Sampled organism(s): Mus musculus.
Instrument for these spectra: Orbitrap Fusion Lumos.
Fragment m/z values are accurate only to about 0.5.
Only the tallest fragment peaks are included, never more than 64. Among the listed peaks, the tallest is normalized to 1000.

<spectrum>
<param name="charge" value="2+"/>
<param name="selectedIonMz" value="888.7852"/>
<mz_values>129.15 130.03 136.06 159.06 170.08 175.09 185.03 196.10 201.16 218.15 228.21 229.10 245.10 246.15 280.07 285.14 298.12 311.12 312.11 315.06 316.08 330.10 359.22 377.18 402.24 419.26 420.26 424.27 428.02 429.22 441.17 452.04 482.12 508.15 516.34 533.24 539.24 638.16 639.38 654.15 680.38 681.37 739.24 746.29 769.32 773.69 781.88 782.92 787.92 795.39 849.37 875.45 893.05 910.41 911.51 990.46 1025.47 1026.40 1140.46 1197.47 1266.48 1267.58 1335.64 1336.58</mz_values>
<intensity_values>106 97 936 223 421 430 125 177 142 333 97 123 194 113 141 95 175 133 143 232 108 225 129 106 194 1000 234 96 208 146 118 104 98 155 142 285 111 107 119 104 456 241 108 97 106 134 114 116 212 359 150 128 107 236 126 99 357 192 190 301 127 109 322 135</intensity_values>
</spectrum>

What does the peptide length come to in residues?
A total of 14 residues.

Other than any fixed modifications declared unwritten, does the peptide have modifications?
Yes. Reportable: phosphorylation on S3 and phosphorylation on S4.

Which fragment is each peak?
{"y1": 175.09, "y3": 419.26, "y4": 533.24, "y5": 680.38, "y6": 795.39, "y7": 910.41, "y8": 1025.47, "y9": 1140.46, "y10": 1197.47, "y3-17": 402.24, "y11-98": 1266.48, "y13-98^2": 782.92, "b2-17": 229.10, "b3-98": 315.06, "b4-98": 482.12, "b5-98": 539.24, "b6-98": 654.15, "a2": 218.15, "y3+i": 420.26, "y5+i": 681.37, "y7+i": 911.51, "y8+i": 1026.40, "y11-98+i": 1267.58}

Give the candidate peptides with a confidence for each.
NMS(ph)S(ph)GDDDDFNPFR (confidence 99%)

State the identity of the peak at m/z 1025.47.
The ion y8 gives the peak at m/z 1025.47; it corresponds to the last 8 residues (DDDFNPFR), charge 1+.